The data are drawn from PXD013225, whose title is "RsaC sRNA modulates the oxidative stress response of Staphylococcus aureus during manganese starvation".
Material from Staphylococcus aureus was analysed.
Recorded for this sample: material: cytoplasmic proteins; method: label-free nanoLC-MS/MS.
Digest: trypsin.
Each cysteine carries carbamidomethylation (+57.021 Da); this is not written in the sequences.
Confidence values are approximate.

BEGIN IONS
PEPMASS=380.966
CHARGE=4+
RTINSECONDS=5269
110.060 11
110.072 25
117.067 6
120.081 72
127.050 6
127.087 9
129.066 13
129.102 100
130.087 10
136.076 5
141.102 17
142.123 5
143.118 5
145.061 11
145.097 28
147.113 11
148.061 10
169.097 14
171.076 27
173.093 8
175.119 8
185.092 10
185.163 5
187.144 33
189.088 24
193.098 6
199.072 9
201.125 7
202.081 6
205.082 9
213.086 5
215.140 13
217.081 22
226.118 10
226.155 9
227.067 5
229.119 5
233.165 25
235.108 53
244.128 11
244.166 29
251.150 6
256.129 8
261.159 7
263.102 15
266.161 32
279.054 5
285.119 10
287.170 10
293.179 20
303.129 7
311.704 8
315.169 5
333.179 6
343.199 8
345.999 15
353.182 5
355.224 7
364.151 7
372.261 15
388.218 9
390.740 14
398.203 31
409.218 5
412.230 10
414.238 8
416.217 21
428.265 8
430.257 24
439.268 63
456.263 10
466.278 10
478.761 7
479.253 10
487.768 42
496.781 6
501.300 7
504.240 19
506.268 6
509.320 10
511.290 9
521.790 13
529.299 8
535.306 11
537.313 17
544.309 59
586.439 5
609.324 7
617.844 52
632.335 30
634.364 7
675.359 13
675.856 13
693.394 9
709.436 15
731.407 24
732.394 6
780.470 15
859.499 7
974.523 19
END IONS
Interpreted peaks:
- 147.113: y1 +K
- 244.166: y2 +P
- 372.261: y3 +K
- 509.320: y4 +H
- 311.704: y5 2+ +L
- 709.436: y6 +S
- 355.224: y6 2+
- 780.470: y7 +A
- 390.740: y7 2+
- 439.268: y8 2+ +P
- 293.179: y8 3+
- 496.781: y9 2+ +D
- 388.218: y11 3+ +GL
- 215.140: b2 +TL
- 416.217: b5 +SGG
- 529.299: b6 +L
- 129.102: y1-H2O
- 130.087: y1-NH3
- 226.155: y2-H2O
- 430.257: y8-H2O 2+
- 487.768: y9-H2O 2+
- 544.309: y10-H2O 2+
- 398.203: b5-H2O
- 511.290: b6-H2O
- 187.144: a2
- 501.300: a6
- 202.081: internal SGG
- 256.129: internal PAS
- 315.169: internal LSGG
- 409.218: internal ASLH
- 466.278: internal SLHK
- 634.364: internal PASLHK
- 110.072: immonium H
Putative IDs:
- TLSGGLDPASLHKPK (prob. 99%)
Explained intensity: 42%
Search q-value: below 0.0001
Neutral mass: 1519.835 Da
Residues the ladder does not order: T1-L2, S3-G4